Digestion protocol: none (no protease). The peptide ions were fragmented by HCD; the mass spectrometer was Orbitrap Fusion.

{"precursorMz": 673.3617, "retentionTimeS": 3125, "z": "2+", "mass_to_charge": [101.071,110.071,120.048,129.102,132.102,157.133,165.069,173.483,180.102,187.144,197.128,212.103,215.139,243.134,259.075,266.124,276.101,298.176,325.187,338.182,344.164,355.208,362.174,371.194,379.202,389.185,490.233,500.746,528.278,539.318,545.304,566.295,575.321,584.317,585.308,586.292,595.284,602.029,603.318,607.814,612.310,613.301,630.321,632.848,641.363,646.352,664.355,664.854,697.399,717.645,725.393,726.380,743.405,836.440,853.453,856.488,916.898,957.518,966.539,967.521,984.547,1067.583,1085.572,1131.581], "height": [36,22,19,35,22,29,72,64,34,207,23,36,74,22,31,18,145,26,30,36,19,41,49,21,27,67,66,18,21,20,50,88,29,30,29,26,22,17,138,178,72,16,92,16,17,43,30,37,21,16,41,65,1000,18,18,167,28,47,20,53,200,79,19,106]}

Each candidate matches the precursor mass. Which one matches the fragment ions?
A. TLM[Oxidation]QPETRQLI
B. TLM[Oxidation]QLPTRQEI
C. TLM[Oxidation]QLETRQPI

Option: B; peptide: TLM[Oxidation]QLPTRQEI. Totals of matched b and y ions: 9 for A, 15 for B and 11 for C.

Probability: 99%
Assigned peaks: 743.405 is y6, 187.144 is a2, 984.547 is y8, 607.814 is b10²⁺, 856.488 is y7, 276.101 is int M[Oxidation]Q, 603.318 is b5, 1131.581 is y9, 566.295 is y9²⁺, 1067.583 is y9-CH4SO, 215.139 is b2, 612.310 is int PTRQE, 389.185 is int LM[Oxidation]Q, 490.233 is b4, 726.380 is y6-NH3, 967.521 is y8-NH3, 545.304 is y4, 362.174 is b3, 957.518 is b8, 646.352 is y5, 725.393 is y6-H2O, 355.208 is int PTR, 664.854 is precursor-NH3²⁺, 101.071 is immonium Q, 664.355 is precursor-H2O²⁺, 585.308 is b5-H2O, 575.321 is a5, 586.292 is b5-NH3, 298.176 is b3-CH4SO, 197.128 is b2-H2O, 243.134 is y2-H2O, 132.102 is y1, 528.278 is y4-NH3, 371.194 is y3-H2O, 966.539 is y8-H2O, 539.318 is b5-CH4SO, 1085.572 is b9, 344.164 is b3-H2O, 641.363 is precursor-CH4SO²⁺